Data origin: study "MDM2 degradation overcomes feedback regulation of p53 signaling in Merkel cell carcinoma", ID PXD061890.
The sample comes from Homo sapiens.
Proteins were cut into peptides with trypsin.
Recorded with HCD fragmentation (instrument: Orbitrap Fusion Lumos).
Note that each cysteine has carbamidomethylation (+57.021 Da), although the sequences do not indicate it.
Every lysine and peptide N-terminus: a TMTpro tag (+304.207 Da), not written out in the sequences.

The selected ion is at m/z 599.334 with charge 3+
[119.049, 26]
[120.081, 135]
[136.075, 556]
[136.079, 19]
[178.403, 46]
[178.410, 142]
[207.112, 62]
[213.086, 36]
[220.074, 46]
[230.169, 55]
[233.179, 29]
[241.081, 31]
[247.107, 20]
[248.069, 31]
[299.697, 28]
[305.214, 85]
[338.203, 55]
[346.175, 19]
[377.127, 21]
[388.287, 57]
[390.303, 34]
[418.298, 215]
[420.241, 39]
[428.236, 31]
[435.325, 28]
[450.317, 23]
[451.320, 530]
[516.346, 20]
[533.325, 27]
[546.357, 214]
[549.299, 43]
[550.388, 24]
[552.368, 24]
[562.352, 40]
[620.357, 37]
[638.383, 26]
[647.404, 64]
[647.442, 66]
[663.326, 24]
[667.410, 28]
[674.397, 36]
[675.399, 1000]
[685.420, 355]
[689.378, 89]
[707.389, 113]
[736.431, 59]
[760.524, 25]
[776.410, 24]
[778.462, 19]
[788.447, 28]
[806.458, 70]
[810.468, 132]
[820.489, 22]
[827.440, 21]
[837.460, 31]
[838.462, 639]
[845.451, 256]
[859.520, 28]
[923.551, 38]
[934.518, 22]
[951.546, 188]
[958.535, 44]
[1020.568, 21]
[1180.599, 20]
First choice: LQEYLCSFK
Posterior probability: 99%
Next best: -
PTMs: only the fixed ones
Formula: C70[13C]14H132N14[15N]4O22S
Explained intensity: 74%
Cleavages seen: 8 of 8
Taxon: Homo sapiens
Observed mass: 1794.980 Da
Residues whose order the peaks leave open: none
Fragment matches: 120.08: imm. F, 136.08: imm. Y, 220.07: internal CS-CO, 248.07: internal CS, 299.70: y(2)++, 305.21: intact tag, 390.30: a(1), 418.30: b(1), 451.32: y(1), 546.36: b(2), 647.40: a(3), 667.41: y(3)-H2O, 675.40: b(3), 685.42: y(3), 810.47: a(4), 827.44: y(4)-H2O, 838.46: b(4), 845.45: y(4), 923.55: a(5), 934.52: b(5)-NH3, 951.55: b(5), 958.54: y(5), 1180.60: b(7)-H2O